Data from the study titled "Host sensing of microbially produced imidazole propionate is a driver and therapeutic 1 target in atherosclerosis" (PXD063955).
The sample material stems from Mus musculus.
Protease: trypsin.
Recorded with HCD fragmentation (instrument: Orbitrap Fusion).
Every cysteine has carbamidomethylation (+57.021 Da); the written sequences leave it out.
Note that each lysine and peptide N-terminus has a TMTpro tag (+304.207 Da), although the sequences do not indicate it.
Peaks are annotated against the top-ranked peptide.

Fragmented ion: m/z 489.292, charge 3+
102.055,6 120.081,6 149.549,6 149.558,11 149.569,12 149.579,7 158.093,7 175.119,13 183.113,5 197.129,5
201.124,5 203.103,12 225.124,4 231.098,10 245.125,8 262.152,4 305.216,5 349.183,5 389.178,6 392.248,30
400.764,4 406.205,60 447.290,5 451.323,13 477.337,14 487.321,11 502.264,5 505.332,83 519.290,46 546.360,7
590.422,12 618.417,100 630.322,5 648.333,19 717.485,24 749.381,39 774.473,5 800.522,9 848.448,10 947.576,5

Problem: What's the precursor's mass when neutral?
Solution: 1464.854 Da; that is (m/z − 1.00728) times 3.

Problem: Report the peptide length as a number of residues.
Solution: It contains 11 residues.

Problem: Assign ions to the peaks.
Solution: 175.119 is y1 +R, 262.152 is y2 +S, 349.183 is y3 +S, 406.205 is y4 +G, 519.290 is y5 +L, 648.333 is y6 +E, 749.381 is y7 +T, 848.448 is y8 +V, 392.248 is b1 +S, 505.332 is b2 +L, 618.417 is b3 +L, 717.485 is b4 +V, 947.576 is b6 +TE, 158.093 is y1-NH3, 245.125 is y2-NH3, 389.178 is y4-NH3, 502.264 is y5-NH3, 630.322 is y6-H2O, 487.321 is b2-H2O, 800.522 is b5-H2O, 477.337 is a2, 590.422 is a3, 183.113 is internal VT-H2O, 201.124 is internal VT, 203.103 is internal TE-CO, 231.098 is internal TE, 102.055 is Imm-E, 305.216 is cleaved tag

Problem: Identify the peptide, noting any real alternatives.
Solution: SLLVTELGSSR
How sure: confident
Other possibilities: nothing close

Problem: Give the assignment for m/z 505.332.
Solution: m/z: 505.332 | Ion: b2 | Description: the first 2 residues (SL), charge 1+

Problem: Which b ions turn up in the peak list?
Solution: b1, b2, b3, b4 and b6.

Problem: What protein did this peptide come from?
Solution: Inositol monophosphatase 1 (Impa1, O55023), residues 157 to 167.

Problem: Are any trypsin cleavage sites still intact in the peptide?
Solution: It has none.